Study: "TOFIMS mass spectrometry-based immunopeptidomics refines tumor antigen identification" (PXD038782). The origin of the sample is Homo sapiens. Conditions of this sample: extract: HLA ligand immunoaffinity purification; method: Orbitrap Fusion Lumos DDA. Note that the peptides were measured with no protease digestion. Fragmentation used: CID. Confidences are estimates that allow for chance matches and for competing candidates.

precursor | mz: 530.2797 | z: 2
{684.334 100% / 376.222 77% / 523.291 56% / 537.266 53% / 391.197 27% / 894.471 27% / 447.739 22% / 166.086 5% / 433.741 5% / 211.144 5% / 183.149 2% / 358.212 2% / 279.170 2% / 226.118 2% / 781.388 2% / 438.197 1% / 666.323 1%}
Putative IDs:
1. PQPDVFPLF (99%)
Modified residues: none | Calculated mass: 1058.5437 Da | Intensity explained: 86% | From protein: Protein AATF (AATF, Q9NY61)
Fragment assignments:
y1+	166.086
PL-CO internal	183.149
PL internal	211.144
b2+	226.118
y2+	279.170
y3-H2O+	358.212
y3+	376.222
b4+	438.197
y4+	523.291
b5+	537.266
b6-H2O+	666.323
b6+	684.334
b7+	781.388
b8+	894.471